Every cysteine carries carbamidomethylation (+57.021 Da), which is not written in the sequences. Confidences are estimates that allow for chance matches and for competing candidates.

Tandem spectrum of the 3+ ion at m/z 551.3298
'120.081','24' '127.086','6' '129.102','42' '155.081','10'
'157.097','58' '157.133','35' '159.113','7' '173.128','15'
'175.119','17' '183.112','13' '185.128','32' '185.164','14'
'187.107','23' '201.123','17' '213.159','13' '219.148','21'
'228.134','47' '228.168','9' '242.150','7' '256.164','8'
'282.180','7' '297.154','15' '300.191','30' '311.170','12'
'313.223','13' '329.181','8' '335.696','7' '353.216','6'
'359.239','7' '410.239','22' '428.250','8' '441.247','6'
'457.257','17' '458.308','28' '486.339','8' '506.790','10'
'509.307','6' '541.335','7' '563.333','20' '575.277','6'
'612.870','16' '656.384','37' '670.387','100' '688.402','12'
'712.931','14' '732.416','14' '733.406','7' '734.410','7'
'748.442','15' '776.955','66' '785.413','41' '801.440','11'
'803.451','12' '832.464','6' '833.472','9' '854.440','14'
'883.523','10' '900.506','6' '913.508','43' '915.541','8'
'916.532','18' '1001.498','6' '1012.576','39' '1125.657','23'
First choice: VGALSVIVKDPDVALR 99%
Formula: C74H130N20O22 | Precursor mass error: +0.4 ppm | Matched intensity: 76% | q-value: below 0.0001 | Source protein: Aspartate aminotransferase (AXG93_3384s1440, A0A176WEN9) | Residues: 350-365 | Species: Marchantia polymorpha | Residues the ladder does not order: P11-D12, A14-L15
Peaks accounted for: 175.119 y1; 359.239 y3; 458.308 y4; 670.387 y6; 335.696 y6++; 785.413 y7; 913.508 y8; 457.257 y8++; 1012.576 y9; 506.790 y9++; 1125.657 y10; 563.333 y10++; 612.870 y11++; 656.384 y12++; 712.931 y13++; 748.442 y14++; 776.955 y15++; 157.097 b2; 228.134 b3; 428.250 b5; 410.239 b5-H2O; 509.307 b6-H2O; 129.102 a2; 157.133 int. AL-CO; 159.113 int. SV-CO; 173.128 int. LS-CO; 183.112 int. LS-H2O; 185.128 int. AL; 185.164 int. VI-CO; 187.107 int. SV; 201.123 int. LS; 213.159 int. VI; 242.150 int. GAL; 282.180 int. LSV-H2O; 300.191 int. LSV; 329.181 int. GALS

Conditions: Sample source (organism): Marchantia polymorpha. Sample conditions: run type: fraction series; material: thallus with rhizoids; pooled conditions: Tak-1, Tak-2, Mpfer-1, Mpmri-1; extract: strong cation exchange fractionation; fraction: SCX fraction 8. Proteolytic enzyme: trypsin. Peptides were fragmented with HCD and the spectra were recorded on Q Exactive Plus.